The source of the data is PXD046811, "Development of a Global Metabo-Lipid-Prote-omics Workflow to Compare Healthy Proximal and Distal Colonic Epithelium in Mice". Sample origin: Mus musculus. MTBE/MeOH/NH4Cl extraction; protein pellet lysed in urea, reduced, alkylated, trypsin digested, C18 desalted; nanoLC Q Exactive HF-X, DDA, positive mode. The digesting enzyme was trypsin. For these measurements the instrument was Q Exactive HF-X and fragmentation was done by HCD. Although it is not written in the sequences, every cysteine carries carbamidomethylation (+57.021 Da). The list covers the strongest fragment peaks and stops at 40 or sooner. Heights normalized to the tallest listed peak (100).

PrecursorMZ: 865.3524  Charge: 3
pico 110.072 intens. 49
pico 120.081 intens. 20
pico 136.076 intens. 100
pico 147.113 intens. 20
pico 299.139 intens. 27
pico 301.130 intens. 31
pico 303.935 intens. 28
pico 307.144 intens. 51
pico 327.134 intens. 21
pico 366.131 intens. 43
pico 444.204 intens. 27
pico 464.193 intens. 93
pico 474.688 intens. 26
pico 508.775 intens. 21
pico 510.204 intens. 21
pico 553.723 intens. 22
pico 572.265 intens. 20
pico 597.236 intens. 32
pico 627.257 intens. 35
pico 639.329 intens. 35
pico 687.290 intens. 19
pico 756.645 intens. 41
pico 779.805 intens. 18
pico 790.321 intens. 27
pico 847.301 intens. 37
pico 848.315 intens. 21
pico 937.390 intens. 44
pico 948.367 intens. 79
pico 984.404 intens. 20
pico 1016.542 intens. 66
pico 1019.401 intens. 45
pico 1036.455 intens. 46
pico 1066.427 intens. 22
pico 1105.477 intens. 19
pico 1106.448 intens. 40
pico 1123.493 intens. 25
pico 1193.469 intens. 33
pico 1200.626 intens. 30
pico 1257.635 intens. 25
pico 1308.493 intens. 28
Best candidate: YYHYYFVSYDSSATCDQHCK [99%]
Modified residues: only the fixed ones | Chemical formula: C116H152N28O37S2 | Matched intensity: 80% | Bond coverage: 17 of 19 | Protein's organism: Mus musculus | Precursor neutral mass: 2593.035 Da
Fragment annotation:
110.072: imm(H)
120.081: imm(F)
136.076: imm(Y)
147.113: y1
299.139: a2
301.130: int(YH)
307.144: y2
327.134: b2
366.131: int(SYD)
444.204: y3
464.193: b3
474.688: y7^2+
510.204: y8^2+
553.723: y9^2+
572.265: y4
597.236: y10^2+
627.257: b4
687.290: y5
756.645: y18^3+
779.805: y13^2+
790.321: b5
937.390: b6
948.367: y7
984.404: y16^2+
1019.401: y8
1036.455: b7
1105.477: b8-H2O
1106.448: y9
1123.493: b8
1193.469: y10
1308.493: y11